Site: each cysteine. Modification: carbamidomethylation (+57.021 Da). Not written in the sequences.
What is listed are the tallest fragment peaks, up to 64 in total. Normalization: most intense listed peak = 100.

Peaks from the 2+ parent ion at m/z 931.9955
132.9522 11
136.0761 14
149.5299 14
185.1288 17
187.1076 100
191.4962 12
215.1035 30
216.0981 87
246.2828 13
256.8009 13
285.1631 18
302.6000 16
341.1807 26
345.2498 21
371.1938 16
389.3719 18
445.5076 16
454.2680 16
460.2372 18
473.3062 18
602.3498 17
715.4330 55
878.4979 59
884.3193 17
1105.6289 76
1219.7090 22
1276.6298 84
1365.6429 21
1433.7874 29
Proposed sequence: DVSQSQLNLYLEQVVK - very strong, 99%
Theoretical neutral mass: 1861.9785 Da; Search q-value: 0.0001; Source protein: poly(ADP-ribose) glycohydrolase (LOC113497259, A0A7E5VW13); Position in protein: 571-586; Organism: Trichoplusia ni; Neutral mass: 1861.976 Da
What each peak is: imm. Y at 136.0761, a2 at 187.1076, b2 at 215.1035, internal SQ at 216.0981, y3 at 345.2498, internal LEQ at 371.1938, y4 at 473.3062, y5 at 602.3498, y6 at 715.4330, y7 at 878.4979, y9 at 1105.6289, y12 at 1433.7874

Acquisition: The study covers Spodoptera frugiperda and Trichoplusia ni. The sample: strain: High Five; material: cells; extract: tryptic peptides, high pH reversed-phase prefractionated; method: MaxQuant Andromeda peak list, HCD FTMS. The digestion used trypsin. Peaks come from MaxQuant's processed lists, in which most multiply charged fragments are given as 1+.